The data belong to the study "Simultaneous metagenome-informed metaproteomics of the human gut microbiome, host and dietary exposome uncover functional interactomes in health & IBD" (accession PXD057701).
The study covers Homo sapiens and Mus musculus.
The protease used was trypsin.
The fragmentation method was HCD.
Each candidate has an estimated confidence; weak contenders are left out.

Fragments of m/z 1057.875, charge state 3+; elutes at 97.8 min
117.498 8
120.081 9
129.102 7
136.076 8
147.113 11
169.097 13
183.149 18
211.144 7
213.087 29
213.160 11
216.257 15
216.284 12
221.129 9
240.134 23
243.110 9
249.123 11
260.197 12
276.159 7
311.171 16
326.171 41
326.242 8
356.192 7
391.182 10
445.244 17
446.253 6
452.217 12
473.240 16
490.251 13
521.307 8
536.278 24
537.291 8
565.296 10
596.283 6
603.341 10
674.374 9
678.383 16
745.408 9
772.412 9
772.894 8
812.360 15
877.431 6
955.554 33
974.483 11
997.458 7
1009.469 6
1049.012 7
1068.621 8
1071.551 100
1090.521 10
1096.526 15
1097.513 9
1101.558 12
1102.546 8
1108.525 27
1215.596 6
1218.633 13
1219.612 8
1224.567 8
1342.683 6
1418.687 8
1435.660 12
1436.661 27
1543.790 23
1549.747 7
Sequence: TSSGGSFVATNVPAAAPIPDLFPPC(cam)QITDLK 90%
Modified residues: carbamidomethylation on C25 | Chemical formula: C142H223N35O45S | Theoretical neutral mass: 3170.5958 Da | Matched intensity: 43% | Cleavages seen: 10 of 30 | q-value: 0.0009 | Protein: Calcium-activated chloride channel regulator 1 (Clca1, Q9D7Z6) | Measured neutral mass: 3170.603 Da | Residues the ladder does not order: T1-N11, P13-A16, P17-I18, P19-L21, C25-D29
Peak assignments:
| m/z | ion |
|---|---|
| 120.081 | immonium F |
| 129.102 | y1-H2O |
| 147.113 | y1 |
| 240.134 | int PAA |
| 260.197 | y2 |
| 311.171 | int NVP |
| 326.171 | int IPD |
| 473.240 | int PDLF |
| 521.307 | int PAAAPI |
| 536.278 | y9++ |
| 596.283 | int PPC(cam)QI |
| 877.431 | y7 |
| 974.483 | y8 |
| 1009.469 | b11 |
| 1071.551 | y9 |
| 1090.521 | b12-H2O |
| 1108.525 | b12 |
| 1218.633 | y10 |
| 1418.687 | b16 |
| 1543.790 | y13 |